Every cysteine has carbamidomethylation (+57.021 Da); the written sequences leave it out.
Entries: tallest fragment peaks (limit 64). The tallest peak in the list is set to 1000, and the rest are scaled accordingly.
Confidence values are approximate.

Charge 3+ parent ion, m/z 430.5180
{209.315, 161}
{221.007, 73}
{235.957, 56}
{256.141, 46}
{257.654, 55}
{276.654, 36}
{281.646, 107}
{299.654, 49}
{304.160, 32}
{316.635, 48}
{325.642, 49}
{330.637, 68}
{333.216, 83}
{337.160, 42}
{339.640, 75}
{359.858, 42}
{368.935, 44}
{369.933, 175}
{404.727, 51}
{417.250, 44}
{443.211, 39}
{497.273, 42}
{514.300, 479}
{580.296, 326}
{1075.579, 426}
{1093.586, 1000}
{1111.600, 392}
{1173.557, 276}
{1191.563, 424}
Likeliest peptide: ERS(+79.97)RS(+79.97)PIER, 0.99
Mods: phosphorylation on S3 and phosphorylation on S5; Molecular formula: C45H82N18O22P2; Monoisotopic mass: 1288.5326 Da; Error: -0.4 ppm; Cleavages seen: 3 of 8; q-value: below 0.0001; Species: Homo sapiens; Stretches of unproven order: E1-S5, E8-R9
Marked peaks: b4-H3PO4++ = 256.141, y4++ = 257.654, y2+ = 304.160, b5-H3PO4++ = 339.640, y3+ = 417.250, y4-NH3+ = 497.273, y4+ = 514.300

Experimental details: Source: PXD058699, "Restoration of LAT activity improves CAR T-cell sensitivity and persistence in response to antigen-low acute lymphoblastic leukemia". Species sampled: Homo sapiens. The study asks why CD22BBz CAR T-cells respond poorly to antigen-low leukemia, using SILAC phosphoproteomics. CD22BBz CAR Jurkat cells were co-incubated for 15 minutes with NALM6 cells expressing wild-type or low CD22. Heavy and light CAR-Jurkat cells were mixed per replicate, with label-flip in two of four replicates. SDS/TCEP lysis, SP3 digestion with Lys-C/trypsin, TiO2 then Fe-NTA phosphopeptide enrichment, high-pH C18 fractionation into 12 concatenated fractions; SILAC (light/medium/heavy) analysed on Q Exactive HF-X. Digestion protease: trypsin. The instrument in this experiment was Q Exactive HF-X. Charge deconvolution was applied to those fragments whose charge was readable.